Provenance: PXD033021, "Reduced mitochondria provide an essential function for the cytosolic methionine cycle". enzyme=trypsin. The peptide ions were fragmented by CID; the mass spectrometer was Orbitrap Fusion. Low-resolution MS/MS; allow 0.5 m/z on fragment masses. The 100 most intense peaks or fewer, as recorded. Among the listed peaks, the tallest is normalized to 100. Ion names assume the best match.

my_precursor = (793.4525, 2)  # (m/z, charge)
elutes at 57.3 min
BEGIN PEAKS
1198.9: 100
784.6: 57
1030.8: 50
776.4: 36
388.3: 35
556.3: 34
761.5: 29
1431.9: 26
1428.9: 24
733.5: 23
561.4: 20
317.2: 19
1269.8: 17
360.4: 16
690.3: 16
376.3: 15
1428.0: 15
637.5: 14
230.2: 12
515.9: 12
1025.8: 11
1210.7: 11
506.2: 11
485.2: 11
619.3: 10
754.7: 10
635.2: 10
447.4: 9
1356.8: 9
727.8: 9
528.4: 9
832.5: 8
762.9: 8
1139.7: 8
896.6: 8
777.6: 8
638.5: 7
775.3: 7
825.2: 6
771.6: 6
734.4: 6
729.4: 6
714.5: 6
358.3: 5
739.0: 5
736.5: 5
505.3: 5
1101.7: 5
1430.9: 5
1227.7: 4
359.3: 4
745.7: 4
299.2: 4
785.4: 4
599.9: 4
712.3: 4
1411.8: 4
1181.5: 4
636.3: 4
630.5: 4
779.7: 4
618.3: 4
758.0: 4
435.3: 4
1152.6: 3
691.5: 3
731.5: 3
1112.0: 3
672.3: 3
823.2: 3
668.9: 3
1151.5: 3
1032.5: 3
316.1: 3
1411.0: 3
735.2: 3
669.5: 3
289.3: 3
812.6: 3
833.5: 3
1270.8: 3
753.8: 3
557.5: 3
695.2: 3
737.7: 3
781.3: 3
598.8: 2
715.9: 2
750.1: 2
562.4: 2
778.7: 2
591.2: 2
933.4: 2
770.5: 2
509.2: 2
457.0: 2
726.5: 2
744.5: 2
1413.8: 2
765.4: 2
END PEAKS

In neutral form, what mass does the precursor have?
Multiplying (m/z − 1.00728) by 2 gives a neutral mass of 1584.890 Da.

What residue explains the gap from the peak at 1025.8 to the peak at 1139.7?
Between the peaks lies a gap of 113.9, matching asparagine (N), for which the residue mass is 114.0.

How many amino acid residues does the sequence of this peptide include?
It contains 12 residues.

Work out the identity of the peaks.
y1 +K(+229.16) (376.3), y2 +A (447.4), y3 +N (561.4), y4 +E (690.3), y5 +A (761.5), y6 +A (832.5), y8 +PT (1030.8), y8++ (515.9), y9 +A (1101.7), y10 +P (1198.9), y11 +A (1269.8), b1 +(+229.16)-S (317.2), b2 +A (388.3), b3 +P (485.2), b4 +A (556.3), b6 +PT (754.7), b8 +AA (896.6), b9 +E (1025.8), b10 +N (1139.7), b11 +A (1210.7), y1-H2O (358.3), y5-NH3 (744.5), b6-H2O (736.5), a1 (289.3), a2 (360.4), a4 (528.4), b5-H2O or y11++ (635.2), precursor-H2O++ (784.6), y3 isotope (562.4), y4 isotope (691.5), b6-H2O isotope (737.7), y6 isotope (833.5), y11 isotope (1270.8)

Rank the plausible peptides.
- (+229.16)-SAPAPTAAENAK(+229.16) (confidence 99%)

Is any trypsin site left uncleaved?
Missed cleavages: none.

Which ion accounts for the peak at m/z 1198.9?
You are looking at y10 at m/z 1198.9, which corresponds to the last 10 residues (PAPTAAENAK), charge 1+.